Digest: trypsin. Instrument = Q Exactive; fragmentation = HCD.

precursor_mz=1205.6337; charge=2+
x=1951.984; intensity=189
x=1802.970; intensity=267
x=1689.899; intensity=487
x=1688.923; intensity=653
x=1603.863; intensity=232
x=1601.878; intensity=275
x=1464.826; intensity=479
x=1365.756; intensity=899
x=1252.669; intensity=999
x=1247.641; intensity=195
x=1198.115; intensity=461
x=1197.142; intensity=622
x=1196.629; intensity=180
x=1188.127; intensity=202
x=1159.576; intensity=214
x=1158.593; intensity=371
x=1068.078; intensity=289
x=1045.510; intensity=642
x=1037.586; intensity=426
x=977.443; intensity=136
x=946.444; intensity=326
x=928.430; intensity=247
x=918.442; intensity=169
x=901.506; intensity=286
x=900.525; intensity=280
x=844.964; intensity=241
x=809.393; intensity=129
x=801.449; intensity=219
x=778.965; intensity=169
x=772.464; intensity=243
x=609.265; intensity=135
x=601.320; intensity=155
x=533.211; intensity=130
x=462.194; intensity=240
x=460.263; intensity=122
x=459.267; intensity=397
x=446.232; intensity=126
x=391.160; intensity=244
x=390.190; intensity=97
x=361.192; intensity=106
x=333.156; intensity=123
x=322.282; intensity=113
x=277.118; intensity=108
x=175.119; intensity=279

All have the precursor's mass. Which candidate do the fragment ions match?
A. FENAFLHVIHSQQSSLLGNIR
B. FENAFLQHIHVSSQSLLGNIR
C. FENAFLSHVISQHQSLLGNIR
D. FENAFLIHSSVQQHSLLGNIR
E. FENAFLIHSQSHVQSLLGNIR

FENAFLSHVISQHQSLLGNIR, listed as C.

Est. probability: 0.99
Fragment annotation: y1 = 175.119, b2 = 277.118, int NAF = 333.156, b3 = 391.160, y4 = 459.267, b4 = 462.194, b5 = 609.265, y7 = 772.464, y14++ = 801.449, y15++ = 844.964, y8 = 900.525, y16++ = 901.506, a8 = 918.442, b8-H2O = 928.430, b8 = 946.444, y9 = 1037.586, b9 = 1045.510, b10 = 1158.593, parent-H2O++ = 1196.629, y11 = 1252.669, y12 = 1365.756, y13 = 1464.826, y14 = 1601.878, y15 = 1688.923, b17 = 1951.984